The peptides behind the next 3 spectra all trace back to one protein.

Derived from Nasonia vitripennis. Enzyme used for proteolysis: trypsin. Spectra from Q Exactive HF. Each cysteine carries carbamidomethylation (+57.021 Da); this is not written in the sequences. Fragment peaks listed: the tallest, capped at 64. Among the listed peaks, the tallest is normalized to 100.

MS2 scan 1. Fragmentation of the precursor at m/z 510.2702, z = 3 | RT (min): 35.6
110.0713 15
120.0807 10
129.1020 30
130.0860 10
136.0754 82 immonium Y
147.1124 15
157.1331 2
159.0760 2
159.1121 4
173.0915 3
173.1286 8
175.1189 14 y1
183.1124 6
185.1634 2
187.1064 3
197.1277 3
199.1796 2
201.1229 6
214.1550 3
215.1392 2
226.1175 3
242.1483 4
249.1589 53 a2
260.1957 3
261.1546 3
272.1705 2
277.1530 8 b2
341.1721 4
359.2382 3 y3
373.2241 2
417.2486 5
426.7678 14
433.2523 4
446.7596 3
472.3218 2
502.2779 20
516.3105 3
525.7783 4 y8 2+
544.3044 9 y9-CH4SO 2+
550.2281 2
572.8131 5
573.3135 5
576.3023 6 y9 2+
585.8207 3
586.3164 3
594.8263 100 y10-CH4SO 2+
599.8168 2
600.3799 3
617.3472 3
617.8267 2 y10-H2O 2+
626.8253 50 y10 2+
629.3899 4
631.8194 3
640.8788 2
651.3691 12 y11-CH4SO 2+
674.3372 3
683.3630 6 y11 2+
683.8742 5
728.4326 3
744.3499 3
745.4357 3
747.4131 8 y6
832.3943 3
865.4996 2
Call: YITTM(+15.99)RPQYALR, near certain

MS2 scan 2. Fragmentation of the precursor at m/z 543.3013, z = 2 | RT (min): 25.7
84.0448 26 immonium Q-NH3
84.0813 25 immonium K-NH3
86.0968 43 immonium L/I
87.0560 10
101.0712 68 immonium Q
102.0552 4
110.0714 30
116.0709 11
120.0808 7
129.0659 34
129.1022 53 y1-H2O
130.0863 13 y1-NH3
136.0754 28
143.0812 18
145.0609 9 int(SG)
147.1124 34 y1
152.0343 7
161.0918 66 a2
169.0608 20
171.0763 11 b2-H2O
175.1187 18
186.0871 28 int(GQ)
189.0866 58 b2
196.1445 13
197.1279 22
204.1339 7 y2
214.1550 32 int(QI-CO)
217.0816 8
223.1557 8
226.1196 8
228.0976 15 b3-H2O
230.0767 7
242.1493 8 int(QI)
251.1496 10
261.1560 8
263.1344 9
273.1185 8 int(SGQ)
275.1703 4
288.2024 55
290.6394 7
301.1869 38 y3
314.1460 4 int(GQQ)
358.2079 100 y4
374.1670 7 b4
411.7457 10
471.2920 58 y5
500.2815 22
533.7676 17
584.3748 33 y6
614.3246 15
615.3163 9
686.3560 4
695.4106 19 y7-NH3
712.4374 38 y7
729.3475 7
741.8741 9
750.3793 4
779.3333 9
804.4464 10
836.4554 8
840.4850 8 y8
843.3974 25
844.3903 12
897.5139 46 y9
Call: TSGQQILGPGK, near certain

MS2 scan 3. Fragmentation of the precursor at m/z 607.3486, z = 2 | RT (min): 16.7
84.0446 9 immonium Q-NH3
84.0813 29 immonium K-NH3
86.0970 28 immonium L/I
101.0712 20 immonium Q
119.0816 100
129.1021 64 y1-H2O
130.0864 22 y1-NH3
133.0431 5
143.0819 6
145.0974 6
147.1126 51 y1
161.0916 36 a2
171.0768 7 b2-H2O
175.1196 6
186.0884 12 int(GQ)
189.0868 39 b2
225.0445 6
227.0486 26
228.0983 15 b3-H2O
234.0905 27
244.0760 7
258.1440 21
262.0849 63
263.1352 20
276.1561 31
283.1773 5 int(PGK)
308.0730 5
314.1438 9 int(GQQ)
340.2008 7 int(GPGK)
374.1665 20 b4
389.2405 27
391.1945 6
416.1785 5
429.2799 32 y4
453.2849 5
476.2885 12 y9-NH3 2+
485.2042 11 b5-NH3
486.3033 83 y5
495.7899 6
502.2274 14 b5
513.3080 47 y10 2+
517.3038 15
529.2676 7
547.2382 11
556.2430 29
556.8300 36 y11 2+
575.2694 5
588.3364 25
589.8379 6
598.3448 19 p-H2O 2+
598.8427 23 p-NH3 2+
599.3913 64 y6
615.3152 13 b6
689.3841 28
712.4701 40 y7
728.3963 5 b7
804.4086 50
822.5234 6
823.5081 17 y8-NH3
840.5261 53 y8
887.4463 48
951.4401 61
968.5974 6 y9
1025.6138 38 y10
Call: TSGQQILGPGKK, near certain
Probable co-eluting peptide: TCM(+15.99)DTAQIEK, charge 2, m/z 606.77; its peaks: b2 262.0849, y2 276.1561, y3 389.2405, y5 588.3364, y6 689.3841, y7 804.4086, y8 951.4401

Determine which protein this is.
NSFL1 cofactor p47 (100116785, A0A7M7G2F7).

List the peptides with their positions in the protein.
TSGQQILGPGK (123-133), TSGQQILGPGKK (123-134), YITTMRPQYALR (341-352).

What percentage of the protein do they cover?
6%, that is 24 of 387 residues.